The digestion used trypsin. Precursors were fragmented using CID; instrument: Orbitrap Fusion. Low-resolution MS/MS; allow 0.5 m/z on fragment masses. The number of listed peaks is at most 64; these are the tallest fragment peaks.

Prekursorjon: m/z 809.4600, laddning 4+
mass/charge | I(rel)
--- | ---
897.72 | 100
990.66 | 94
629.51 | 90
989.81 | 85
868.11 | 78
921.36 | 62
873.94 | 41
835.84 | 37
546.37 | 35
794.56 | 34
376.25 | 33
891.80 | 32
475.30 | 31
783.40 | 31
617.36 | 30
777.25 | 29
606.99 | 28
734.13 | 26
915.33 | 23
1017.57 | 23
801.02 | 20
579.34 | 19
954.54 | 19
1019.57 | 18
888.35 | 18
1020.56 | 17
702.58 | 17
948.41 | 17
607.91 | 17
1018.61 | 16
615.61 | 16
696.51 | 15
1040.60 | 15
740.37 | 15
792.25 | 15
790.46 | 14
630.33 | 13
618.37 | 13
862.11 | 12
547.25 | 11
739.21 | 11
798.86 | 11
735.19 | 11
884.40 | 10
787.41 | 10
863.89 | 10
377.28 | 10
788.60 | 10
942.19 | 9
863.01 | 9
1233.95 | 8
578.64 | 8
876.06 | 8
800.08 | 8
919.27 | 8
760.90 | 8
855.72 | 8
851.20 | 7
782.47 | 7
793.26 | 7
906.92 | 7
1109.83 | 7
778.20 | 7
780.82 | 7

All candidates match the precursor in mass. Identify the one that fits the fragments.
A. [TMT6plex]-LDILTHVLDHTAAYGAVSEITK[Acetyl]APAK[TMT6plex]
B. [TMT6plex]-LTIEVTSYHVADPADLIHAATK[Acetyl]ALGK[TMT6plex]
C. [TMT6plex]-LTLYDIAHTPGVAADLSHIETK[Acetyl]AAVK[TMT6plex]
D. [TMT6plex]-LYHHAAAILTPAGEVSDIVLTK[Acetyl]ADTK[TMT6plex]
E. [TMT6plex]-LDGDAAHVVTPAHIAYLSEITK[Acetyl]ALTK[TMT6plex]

Choice C ([TMT6plex]-LTLYDIAHTPGVAADLSHIETK[Acetyl]AAVK[TMT6plex]).

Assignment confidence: near certain
Annotated peaks: 376.25 (y1), 377.28 (y1 isotope), 475.30 (y2), 546.37 (y3), 547.25 (y3 isotope), 617.36 (y4), 618.37 (y4 isotope), 629.51 (b9^2), 740.37 (b19^3), 782.47 (b13-H2O^2), 783.40 (b20^3), 787.41 (y5), 801.02 (y21^3), 884.40 (b15^2), 989.81 (y17^2), 1017.57 (y7), 1018.61 (y7 isotope), 1019.57 (b7), 1109.83 (b19^2)